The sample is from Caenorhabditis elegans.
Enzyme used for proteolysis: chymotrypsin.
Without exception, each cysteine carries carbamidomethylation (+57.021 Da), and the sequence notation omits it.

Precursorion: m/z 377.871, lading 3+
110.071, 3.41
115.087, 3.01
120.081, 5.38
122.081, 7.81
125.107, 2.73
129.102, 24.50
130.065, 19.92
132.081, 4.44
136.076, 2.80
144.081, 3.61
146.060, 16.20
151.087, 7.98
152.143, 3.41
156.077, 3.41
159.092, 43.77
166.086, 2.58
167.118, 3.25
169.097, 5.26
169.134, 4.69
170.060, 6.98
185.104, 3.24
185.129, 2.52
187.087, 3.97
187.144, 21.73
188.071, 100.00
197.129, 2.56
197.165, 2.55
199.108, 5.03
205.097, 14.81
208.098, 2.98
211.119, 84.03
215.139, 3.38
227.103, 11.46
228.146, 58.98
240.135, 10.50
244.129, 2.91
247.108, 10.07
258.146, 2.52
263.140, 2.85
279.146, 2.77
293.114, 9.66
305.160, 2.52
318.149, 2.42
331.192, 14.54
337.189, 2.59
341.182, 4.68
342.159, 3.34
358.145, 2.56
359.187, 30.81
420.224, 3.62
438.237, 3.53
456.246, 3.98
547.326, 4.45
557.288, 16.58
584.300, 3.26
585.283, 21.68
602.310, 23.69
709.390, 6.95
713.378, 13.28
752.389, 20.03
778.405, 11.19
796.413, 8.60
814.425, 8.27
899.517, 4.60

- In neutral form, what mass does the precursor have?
  The value is 1130.591 Da, the product of (m/z − 1.00728) and 3.

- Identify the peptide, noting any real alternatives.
  ARMPEKTLW, almost certain, 99%

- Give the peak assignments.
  {"immonium W": 159.092, "y1-18": 187.087, "int TL-28": 187.144, "int TL-18": 197.129, "int PE-28": 199.108, "y1": 205.097, "b2-17": 211.119, "int TL": 215.139, "int PE": 227.103, "b2": 228.146, "int EK-18": 240.135, "int EK": 258.146, "a3": 331.192, "b3-17": 342.159, "int MPE": 358.145, "b3": 359.187, "int PEKT": 456.246, "y4": 547.326, "a5": 557.288, "b5": 585.283, "b6": 713.378, "b7-18": 796.413, "b7": 814.425}

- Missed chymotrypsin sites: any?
  The chain stayed uncut after L8, which makes 1.

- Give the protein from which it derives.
  Large ribosomal subunit protein eL19 (rpl-19, O02639), residues 87 to 95.

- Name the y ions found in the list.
  y1 and y4.